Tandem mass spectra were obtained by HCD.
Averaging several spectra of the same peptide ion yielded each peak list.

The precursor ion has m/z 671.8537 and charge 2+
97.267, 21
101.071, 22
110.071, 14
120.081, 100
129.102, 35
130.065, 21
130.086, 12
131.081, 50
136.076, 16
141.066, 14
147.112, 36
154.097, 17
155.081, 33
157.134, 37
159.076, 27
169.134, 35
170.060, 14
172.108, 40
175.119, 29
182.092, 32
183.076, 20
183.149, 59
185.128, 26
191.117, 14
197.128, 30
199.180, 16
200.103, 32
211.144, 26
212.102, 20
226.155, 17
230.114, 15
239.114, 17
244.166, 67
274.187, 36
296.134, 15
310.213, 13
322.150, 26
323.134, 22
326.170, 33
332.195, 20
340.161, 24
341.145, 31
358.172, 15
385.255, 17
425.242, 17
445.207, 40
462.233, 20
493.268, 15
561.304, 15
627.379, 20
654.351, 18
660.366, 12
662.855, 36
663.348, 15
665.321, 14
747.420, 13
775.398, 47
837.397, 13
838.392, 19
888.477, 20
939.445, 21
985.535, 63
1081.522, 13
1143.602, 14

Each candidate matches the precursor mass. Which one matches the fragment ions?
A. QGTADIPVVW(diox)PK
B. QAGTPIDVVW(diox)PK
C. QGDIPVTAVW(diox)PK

Candidate B, QAGTPIDVVW(diox)PK. How many b and y ions does each candidate match? 8 for A, 12 for B and 4 for C.

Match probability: 99%
Peak identities: y2 (244.17) | y8 (985.54) | internal PI-CO (183.15) | internal GT-CO (131.08) | y6 (775.40) | y3-NH3 (445.21) | a2 (172.11) | y1 (147.11) | parent-H2O++ (662.86) | y1-H2O (129.10) | internal PID (326.17) | b2 (200.10) | b2-H2O (182.09) | b4-NH3 (341.15) | internal GT (159.08) | internal PI (211.14) | b4-H2O (340.16) | a1 (101.07) | b2-NH3 (183.08) | y7 (888.48) | y3 (462.23) | internal AGT-H2O (212.10) | internal PIDV (425.24) | y2-H2O (226.16) | b3-H2O (239.11) | b4 (358.17) | parent-NH3++ (663.35) | internal AGT (230.11) | y8++ (493.27) | y4 (561.30) | b7-H2O (665.32) | internal GT-H2O (141.07) | y10 (1143.60) | b10-H2O (1081.52) | y5 (660.37) | y1-NH3 (130.09)